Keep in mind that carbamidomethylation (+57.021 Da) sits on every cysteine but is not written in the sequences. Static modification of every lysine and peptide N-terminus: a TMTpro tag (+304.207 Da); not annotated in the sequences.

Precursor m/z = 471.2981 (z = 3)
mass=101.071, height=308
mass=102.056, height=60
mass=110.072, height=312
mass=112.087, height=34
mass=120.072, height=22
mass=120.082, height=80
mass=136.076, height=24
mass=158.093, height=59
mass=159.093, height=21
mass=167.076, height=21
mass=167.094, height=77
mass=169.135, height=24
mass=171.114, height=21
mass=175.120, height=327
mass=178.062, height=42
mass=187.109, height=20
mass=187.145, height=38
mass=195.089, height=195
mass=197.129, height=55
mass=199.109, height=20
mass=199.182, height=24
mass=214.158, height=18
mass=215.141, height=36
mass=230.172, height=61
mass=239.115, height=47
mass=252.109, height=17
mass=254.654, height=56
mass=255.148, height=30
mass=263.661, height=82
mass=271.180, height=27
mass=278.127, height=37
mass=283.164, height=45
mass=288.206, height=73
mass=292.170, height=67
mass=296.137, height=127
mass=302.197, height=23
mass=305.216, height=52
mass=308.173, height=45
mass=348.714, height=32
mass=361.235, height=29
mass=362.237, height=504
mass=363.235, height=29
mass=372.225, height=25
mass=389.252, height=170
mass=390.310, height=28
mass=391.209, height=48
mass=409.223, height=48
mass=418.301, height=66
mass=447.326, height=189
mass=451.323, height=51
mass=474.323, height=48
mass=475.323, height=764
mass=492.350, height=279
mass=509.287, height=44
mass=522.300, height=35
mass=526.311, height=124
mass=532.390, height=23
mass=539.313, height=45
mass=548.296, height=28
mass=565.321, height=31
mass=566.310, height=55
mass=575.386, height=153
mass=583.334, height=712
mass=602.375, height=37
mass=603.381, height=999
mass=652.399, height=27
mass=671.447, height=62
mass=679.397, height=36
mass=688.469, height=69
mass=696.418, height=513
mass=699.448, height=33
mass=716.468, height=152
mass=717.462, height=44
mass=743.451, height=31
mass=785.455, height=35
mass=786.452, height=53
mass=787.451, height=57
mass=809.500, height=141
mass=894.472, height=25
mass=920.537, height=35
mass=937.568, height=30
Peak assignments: 101.071 -> Q immonium; 110.072 -> H immonium; 112.087 -> R-NH3 immonium; 158.093 -> y1-NH3+; 167.094 -> int(GH-CO); 171.114 -> int(LG); 175.120 -> y1+; 187.145 -> int(TL-CO); 195.089 -> int(GH); 197.129 -> int(TL-H2O); 215.141 -> int(TL); 239.115 -> int(HT); 254.654 -> y4-H2O++; 255.148 -> y4-NH3++; 263.661 -> y4++; 271.180 -> y2-NH3+; 278.127 -> int(GHT-H2O); 283.164 -> y5-H2O++; 288.206 -> y2+; 292.170 -> y5++; 296.137 -> int(GHT); 305.216 -> cleaved tag; 308.173 -> int(LGH); 348.714 -> y6++; 362.237 -> b1+; 372.225 -> y3-NH3+; 389.252 -> y3+; 409.223 -> int(LGHT); 447.326 -> a2+; 475.323 -> b2+; 509.287 -> y4-NH3+; 526.311 -> y4+; 565.321 -> y5-H2O+; 566.310 -> y5-NH3+; 575.386 -> a3+; 583.334 -> y5+; 603.381 -> b3+; 679.397 -> y6-NH3+; 688.469 -> a4+; 696.418 -> y6+; 716.468 -> b4+; 809.500 -> y7+; 920.537 -> y8-NH3+; 937.568 -> y8+
Rank 1: GLQILGHTLR (prob. 0.99)
Mass error: +6.6 ppm
Share of listed intensity explained: 81%
Bonds covered: 9 of 9
From protein: Potassium voltage-gated channel subfamily A member 4 (Kcna4, Q61423)
Position in protein: 464-473
Taxon: Mus musculus
Precursor neutral mass: 1410.872 Da
Order not fixed by the main ion series: none

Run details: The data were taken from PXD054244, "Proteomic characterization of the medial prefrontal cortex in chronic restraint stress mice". The sample originates from Mus musculus. Sample details: material: medial prefrontal cortex. The protease here was trypsin. These spectra were measured on Orbitrap Fusion Lumos.